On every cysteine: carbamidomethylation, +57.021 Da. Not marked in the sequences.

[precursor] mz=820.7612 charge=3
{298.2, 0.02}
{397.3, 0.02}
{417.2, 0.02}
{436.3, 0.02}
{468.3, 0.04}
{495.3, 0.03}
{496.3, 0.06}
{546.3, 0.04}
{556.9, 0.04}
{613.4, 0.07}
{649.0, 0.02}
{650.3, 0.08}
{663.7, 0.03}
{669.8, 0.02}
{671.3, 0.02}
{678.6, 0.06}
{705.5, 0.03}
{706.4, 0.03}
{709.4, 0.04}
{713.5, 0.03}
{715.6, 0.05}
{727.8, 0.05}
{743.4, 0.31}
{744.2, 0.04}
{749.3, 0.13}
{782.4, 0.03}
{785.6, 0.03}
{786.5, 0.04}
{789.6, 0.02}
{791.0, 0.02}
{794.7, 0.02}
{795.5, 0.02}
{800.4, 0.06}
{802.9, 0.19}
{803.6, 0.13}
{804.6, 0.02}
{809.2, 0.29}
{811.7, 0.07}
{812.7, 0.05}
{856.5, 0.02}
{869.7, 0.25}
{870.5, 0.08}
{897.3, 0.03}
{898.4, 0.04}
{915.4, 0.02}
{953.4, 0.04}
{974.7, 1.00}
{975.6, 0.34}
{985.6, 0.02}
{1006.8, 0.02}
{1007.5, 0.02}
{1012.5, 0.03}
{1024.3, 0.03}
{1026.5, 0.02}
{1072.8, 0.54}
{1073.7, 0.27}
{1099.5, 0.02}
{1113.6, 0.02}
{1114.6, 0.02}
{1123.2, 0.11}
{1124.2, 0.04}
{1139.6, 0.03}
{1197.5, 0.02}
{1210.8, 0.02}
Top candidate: QSTPVPIPSQEAIGPSKPSETPGR [0.99]
Mods: none
Calculated mass: 2459.2656 Da
Error: -1.6 ppm
Bond coverage: 9 of 23
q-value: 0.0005
Measured neutral mass: 2459.262 Da
Residues the ladder does not order: Q1-S2, P6-I7, P8-Q10, I13-K17, P18-R24
Marked peaks: 743.4 y7; 613.4 y12^2; 649.0 y13^2; 713.5 y14^2; 869.7 y17^2; 974.7 y19^2; 1024.3 y20^2; 1072.8 y21^2; 1123.2 y22^2; 749.3 y22^3; 495.3 b5-H2O; 496.3 b5-NH3; 706.4 b7-NH3; 803.6 b8-NH3; 744.2 y7 13C; 804.6 b8-NH3 13C

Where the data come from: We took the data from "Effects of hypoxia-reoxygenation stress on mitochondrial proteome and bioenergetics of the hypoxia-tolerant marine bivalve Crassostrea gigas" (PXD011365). Species of origin: Magallana gigas. Sample details: material: gill mitochondria; extract: phosphoprotein-enriched mitochondrial proteins. Protease used: trypsin. The fragment scans are low resolution (about ±0.5 m/z).